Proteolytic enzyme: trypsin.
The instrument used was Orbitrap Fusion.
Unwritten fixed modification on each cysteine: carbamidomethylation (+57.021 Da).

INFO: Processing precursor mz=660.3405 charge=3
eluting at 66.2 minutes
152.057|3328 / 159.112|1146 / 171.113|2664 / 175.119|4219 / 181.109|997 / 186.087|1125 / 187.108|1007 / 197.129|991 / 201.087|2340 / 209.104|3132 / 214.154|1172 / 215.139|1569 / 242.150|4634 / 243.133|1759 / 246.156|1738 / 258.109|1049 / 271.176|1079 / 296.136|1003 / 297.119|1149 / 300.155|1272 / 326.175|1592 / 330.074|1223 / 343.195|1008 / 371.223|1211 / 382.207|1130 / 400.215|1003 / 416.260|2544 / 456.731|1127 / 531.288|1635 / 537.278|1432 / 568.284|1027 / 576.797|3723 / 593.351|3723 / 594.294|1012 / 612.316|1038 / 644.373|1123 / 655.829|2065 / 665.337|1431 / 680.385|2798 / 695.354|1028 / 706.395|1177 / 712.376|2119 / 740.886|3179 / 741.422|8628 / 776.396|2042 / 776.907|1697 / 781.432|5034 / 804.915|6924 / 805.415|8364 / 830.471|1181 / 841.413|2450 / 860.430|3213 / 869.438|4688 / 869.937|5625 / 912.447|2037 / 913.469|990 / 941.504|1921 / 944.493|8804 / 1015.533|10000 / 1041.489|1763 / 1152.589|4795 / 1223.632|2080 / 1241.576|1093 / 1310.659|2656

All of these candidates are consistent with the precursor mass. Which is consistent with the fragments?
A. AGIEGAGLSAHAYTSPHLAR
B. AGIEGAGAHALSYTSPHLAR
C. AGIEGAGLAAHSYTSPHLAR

AGIEGAGLSAHAYTSPHLAR (A). Ion matches (b and y): 18 for A, 12 for B and 14 for C.

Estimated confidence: 99%
Peak assignments: 171.113 is int(GI) | 175.119 is y1 | 181.109 is int(AH-CO) | 186.087 is int(GAG) | 209.104 is int(AH) | 214.154 is a3 | 215.139 is int(IE-CO) | 242.150 is b3 | 243.133 is int(IE) | 246.156 is y2 | 258.109 is int(EGA) | 296.136 is int(SAH) | 300.155 is int(GIE) | 568.284 is y10-NH3++ | 576.797 is y10++ | 593.351 is y5 | 612.316 is y11++ | 655.829 is y12++ | 680.385 is y6 | 712.376 is y13++ | 740.886 is y14++ | 781.432 is y7 | 804.915 is y16++ | 805.415 is y16++ M+1 | 860.430 is y17-H2O++ | 869.438 is y17++ | 869.937 is y17++ M+1 | 944.493 is y8 | 1015.533 is y9 | 1152.589 is y10 | 1223.632 is y11 | 1310.659 is y12